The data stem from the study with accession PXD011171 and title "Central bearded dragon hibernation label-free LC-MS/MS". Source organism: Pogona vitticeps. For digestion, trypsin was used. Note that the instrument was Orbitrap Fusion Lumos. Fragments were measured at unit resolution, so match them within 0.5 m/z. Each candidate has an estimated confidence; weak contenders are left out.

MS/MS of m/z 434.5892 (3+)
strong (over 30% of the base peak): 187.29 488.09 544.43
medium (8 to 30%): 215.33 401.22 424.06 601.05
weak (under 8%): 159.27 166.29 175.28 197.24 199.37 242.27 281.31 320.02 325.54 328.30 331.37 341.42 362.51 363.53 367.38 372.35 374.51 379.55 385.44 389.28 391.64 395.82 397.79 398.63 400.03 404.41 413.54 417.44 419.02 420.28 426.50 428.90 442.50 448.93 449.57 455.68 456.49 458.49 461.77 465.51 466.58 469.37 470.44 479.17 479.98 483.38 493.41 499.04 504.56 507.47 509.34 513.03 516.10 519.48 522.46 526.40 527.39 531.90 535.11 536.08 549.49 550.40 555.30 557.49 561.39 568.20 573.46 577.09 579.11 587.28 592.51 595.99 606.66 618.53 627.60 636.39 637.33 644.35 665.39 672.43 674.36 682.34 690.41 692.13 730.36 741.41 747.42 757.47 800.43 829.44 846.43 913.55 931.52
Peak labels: y1 175.28, y2 331.37, y4 561.39, y6 747.42, y6++ 374.51, y7 846.43, y7++ 424.06, y8++ 488.09, y9++ 544.43, y10++ 601.05, y10+++ 401.22, b2 215.33, a2 187.29
Peptide: TLIKVGETERR, probability 0.99
PTMs: none | Molecular formula: C55H100N18O18 | Calculated monoisotopic mass: 1300.7463 Da | Precursor mass error: -0.4 ppm | Matched intensity: 56% | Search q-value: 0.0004 | Source protein: Endophilin-B2 (SH3GLB2, A0ABM5F774) | Taxon: Pogona vitticeps | Order not shown by the fragments: G6-E7, T8-E9